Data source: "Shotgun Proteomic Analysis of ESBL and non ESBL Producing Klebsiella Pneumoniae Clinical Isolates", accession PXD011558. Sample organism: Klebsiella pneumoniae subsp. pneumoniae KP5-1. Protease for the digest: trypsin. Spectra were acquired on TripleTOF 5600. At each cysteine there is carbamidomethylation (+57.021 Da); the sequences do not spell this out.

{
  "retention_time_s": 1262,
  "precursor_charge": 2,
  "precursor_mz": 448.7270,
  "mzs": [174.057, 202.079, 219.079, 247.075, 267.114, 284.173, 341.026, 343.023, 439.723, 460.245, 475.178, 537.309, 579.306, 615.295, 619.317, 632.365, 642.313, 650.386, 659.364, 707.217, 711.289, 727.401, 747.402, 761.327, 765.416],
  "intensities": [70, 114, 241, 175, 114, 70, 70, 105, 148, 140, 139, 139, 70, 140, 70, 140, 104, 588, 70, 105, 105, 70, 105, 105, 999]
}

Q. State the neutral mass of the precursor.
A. 895.439 Da, where the mass equals 2 times (m/z − 1.00728).

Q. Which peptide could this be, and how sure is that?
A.
1. MDIDFKK (99%)

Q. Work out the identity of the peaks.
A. 537.31 = y4; 650.39 = y5; 765.42 = y6; 247.08 = b2; 475.18 = b4; 632.37 = y5-H2O; 747.40 = y6-H2O; 219.08 = a2; 439.72 = parent-H2O^2

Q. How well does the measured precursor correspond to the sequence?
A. By calculation the m/z is 448.7309, which means an error of -8.8 ppm.

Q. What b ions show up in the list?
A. b2 and b4.